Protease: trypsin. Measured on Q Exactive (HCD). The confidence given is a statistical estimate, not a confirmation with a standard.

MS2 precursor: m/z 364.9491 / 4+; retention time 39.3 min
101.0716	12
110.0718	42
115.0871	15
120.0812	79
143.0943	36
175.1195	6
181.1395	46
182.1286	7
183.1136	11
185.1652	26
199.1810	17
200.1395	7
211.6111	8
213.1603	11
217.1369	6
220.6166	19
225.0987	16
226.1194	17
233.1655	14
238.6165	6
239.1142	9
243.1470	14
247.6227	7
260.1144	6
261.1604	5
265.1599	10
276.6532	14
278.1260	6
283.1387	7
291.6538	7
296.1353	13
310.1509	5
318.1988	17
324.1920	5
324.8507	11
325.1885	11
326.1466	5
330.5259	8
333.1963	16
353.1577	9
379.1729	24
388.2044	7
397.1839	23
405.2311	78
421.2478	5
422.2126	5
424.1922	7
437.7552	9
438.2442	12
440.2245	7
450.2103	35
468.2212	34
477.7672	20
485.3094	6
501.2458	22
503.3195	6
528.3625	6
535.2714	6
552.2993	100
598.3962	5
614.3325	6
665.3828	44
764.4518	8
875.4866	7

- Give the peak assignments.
  y1 181.1395, y2 318.1988, y3 405.2311, y4 552.2993, y4(2+) 276.6532, y5 665.3828, y5(2+) 333.1963, y6 764.4518, y8(3+) 330.5259, b3 296.1353, b4 397.1839, b5 468.2212, b6(2+) 283.1387, y3-17 388.2044, y4-17 535.2714, y5-18(2+) 324.1920, y7-17 875.4866, y7-18(2+) 437.7552, y7-17(2+) 438.2442, b3-18 278.1260, b4-18 379.1729, b5-18 450.2103, a5 440.2245, internal VL-28 185.1652, internal VL 213.1603, internal SH 225.0987, internal PQ 226.1194, internal LF-28 233.1655, internal HT 239.1142, internal LF 261.1604, internal HTA 310.1509, internal PQV 325.1885, internal SHT 326.1466, Imm-Q 101.0716, Imm-H 110.0718, Imm-F 120.0812

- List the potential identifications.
  ASHTAPQVLFSHR(+6.02)
Estimated probability: 99%
Alternatives: none